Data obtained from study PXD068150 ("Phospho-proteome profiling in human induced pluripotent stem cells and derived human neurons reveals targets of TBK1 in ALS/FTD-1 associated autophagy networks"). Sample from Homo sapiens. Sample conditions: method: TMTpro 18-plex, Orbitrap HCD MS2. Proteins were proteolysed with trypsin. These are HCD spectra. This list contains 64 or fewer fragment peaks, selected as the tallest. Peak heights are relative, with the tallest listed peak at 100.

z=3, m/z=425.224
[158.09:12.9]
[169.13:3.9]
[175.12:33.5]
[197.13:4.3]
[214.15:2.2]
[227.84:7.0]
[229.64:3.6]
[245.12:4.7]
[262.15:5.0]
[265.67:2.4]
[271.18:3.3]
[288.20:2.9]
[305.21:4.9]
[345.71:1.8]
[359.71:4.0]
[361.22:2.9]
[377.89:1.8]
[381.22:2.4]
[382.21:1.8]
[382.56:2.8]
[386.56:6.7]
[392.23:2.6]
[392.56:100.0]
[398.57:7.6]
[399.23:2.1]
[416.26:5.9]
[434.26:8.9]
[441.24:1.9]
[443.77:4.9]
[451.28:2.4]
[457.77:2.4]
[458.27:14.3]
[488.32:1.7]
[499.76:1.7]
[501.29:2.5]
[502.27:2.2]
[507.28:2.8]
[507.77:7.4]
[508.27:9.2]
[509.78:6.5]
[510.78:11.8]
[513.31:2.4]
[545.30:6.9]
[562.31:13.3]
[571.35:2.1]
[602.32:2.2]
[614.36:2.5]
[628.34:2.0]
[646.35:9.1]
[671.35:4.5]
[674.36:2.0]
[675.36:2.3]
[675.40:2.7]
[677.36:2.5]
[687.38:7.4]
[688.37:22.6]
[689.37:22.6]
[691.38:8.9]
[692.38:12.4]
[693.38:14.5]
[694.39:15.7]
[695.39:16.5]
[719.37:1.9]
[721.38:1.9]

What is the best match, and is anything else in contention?
[+304.2071]-S[+79.9663]RTSPVSR - 0.98

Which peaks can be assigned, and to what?
158.09 [y1-NH3], 169.13 [int. PV-CO], 175.12 [y1], 197.13 [int. PV], 229.64 [y4 2+], 245.12 [y2-NH3], 262.15 [y2], 265.67 [b2-H3PO4 2+], 305.21 [cleaved tag], 359.71 [b4-H3PO4 2+], 361.22 [y3], 392.56 [precursor-H3PO4 3+], 441.24 [y4-NH3], 457.77 [b6-H3PO4 2+], 458.27 [y4], 501.29 [b7-H3PO4 2+], 545.30 [y5], 628.34 [y6-H2O], 646.35 [y6]

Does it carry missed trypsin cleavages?
No cut occurred after R2, so the count is 1.

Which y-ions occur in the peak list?
y1, y2, y3, y4, y5 and y6.

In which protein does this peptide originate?
Serine/arginine repetitive matrix protein 2 (SRRM2, Q9UQ35), residues 1890 to 1897.